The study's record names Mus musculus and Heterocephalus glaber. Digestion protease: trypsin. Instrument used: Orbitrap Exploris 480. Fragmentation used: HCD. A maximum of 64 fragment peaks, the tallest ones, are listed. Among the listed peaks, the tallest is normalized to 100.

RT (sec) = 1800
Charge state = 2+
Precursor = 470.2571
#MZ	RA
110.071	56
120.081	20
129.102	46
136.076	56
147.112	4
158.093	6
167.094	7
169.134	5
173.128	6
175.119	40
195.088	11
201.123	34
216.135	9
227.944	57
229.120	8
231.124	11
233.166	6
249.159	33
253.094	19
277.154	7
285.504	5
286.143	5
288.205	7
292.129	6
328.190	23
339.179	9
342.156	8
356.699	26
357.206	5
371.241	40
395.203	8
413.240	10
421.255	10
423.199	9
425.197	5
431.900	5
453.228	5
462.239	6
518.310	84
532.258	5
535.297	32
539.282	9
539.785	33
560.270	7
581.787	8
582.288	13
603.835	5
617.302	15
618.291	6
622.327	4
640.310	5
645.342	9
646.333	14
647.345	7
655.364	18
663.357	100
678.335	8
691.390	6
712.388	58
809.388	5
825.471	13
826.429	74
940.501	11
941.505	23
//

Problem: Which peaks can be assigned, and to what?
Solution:
663.357,y5
826.429,y6
136.076,Y immonium
175.119,y1
249.159,a2
535.297,y4
120.081,F immonium
646.333,y5-17
421.255,y3
277.154,b2
158.093,y1-17
809.388,y6-17

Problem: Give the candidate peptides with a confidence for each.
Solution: IYQNFVR
Confidence in the match: probable, 95%
Also possible: none found

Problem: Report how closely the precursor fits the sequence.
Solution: Calculated m/z: 470.2560; error: +2.4 ppm.

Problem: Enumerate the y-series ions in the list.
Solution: y1, y3, y4, y5 and y6.

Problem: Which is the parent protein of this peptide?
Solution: Glutathione S-transferase omega (Gsto1, G5C8J3, Heterocephalus glaber), residues 219 to 225.